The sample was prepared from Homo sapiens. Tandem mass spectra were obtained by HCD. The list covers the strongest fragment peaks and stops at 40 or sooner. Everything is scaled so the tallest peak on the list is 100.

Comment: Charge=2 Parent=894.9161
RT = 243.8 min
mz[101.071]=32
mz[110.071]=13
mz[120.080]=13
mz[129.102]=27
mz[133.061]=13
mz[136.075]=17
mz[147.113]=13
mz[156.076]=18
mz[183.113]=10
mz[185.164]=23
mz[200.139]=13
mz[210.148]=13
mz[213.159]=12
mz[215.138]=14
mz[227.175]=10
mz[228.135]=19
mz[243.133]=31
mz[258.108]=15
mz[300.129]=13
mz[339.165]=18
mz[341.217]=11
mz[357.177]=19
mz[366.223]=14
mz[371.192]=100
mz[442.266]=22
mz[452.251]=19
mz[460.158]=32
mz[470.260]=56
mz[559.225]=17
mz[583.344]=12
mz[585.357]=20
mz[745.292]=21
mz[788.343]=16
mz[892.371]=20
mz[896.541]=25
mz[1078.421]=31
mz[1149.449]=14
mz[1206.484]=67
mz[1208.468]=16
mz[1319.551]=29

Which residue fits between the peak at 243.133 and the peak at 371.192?
It works out to 128.059, which fits glutamine (Q) (residue mass 128.059).

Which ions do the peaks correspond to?
101.071: immonium Q
110.071: immonium H
120.080: immonium F
156.076: y1
185.164: internal-VI-CO
200.139: internal-QV-CO
213.159: internal-VI
215.138: a2
228.135: internal-QV
243.133: b2
258.108: internal-EQ
300.129: y3
339.165: internal-EQV-H2O
341.217: internal-QVI
357.177: internal-EQV
371.192: b3
442.266: a4
452.251: b4-H2O
460.158: y4
470.260: b4
559.225: y5
583.344: b5
745.292: y7
892.371: y8
1078.421: y10
1149.449: y11
1206.484: y12
1319.551: y13

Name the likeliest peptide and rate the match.
IEQVIGAGEFGEVC[Carbamidomethyl]SGH 99%

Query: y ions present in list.
y1, y3, y4, y5, y7, y8, y10, y11, y12 and y13.

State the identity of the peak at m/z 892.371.
m/z: 892.371 | Ion: y8 | Description: the last 8 residues (FGEVCSGH), charge 1+

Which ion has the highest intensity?
m/z 371.192 corresponds to b3, i.e. the first 3 residues (IEQ), charge 1+.

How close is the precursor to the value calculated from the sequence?
Theoretical m/z 894.9147; mass error +1.6 ppm.